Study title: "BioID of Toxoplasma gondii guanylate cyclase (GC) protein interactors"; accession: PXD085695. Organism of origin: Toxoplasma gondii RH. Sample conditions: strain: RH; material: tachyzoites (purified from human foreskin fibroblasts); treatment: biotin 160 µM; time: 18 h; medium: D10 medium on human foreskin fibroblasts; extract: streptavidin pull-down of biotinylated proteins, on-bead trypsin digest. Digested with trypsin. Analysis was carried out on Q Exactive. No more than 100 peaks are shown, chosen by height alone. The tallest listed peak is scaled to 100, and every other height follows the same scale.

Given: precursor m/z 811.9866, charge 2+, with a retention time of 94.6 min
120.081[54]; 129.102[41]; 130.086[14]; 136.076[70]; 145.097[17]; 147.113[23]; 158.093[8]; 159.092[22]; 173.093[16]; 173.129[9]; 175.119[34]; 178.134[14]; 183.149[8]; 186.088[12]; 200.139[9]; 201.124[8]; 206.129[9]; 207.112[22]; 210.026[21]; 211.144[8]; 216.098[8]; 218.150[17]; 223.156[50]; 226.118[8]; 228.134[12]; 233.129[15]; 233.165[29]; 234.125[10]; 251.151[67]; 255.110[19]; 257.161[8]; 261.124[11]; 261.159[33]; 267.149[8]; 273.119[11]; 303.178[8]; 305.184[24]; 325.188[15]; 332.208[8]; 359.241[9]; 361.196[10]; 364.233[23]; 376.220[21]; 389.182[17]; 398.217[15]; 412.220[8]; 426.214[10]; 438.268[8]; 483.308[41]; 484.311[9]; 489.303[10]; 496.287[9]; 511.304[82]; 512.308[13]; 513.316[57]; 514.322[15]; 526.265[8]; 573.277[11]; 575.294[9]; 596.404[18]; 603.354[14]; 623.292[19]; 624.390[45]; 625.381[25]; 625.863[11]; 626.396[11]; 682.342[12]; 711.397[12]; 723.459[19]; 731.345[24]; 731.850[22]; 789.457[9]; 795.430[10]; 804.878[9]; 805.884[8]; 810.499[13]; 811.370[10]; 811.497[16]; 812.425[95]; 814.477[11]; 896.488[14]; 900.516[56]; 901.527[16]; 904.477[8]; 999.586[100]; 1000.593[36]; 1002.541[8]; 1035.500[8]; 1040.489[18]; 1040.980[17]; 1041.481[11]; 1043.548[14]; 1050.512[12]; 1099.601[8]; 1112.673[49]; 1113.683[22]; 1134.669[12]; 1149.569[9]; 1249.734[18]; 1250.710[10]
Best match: LFLHIVSPLNLASAK
Confidence in the match: 0.99
Chemical formula: C77H127N19O19; Cleavages seen: 11 of 14; Precursor neutral mass: 1621.959 Da; Residues the ladder does not order: L1-F2, S7-L9
Peak identities:
F immonium	120.081
y1-H2O	129.102
y1-NH3	130.086
y1	147.113
y2-H2O	200.139
y2-NH3	201.124
y2	218.150
a2	233.165
b2	261.159
y3	305.184
internal-PLN	325.188
internal-LHI	364.233
y4	376.220
internal-FLH	398.217
internal-SPLN	412.220
a4	483.308
a4 iso1	484.311
y5	489.303
b4	511.304
b4 iso1	512.308
y6	603.354
b5	624.390
b6	723.459
y9	900.516
y9 iso1	901.527
y10	999.586
y10 iso1	1000.593
y11	1112.673
y11 iso1	1113.683
b10	1134.669
y12	1249.734